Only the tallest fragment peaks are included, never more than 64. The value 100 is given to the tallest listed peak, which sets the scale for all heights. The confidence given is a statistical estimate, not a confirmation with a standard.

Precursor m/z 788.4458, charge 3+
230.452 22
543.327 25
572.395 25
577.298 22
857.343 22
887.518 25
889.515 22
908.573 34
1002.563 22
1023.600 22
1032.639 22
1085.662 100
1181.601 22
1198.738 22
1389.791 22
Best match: M[Oxidation]IITIALISLLSAC[Carbamidomethyl]TRENSLK
ID confidence: 60%
Lower-ranked matches: none of these (prob. 40%)
Matched peaks:
230.452 22 none
543.327 25 none
572.395 25 none
577.298 22 none
857.343 22 none
887.518 25 b16^2
889.515 22 none
908.573 34 none
1002.563 22 none
1023.600 22 none
1032.639 22 none
1085.662 100 b10
1181.601 22 none
1198.738 22 b11
1389.791 22 none

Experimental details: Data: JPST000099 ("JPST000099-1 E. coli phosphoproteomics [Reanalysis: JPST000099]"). Organism(s): Escherichia coli. Recorded for this sample: extract: phosphopeptide enrichment. Digestion of the proteins employed trypsin. The mass spectrometer was TripleTOF 5600.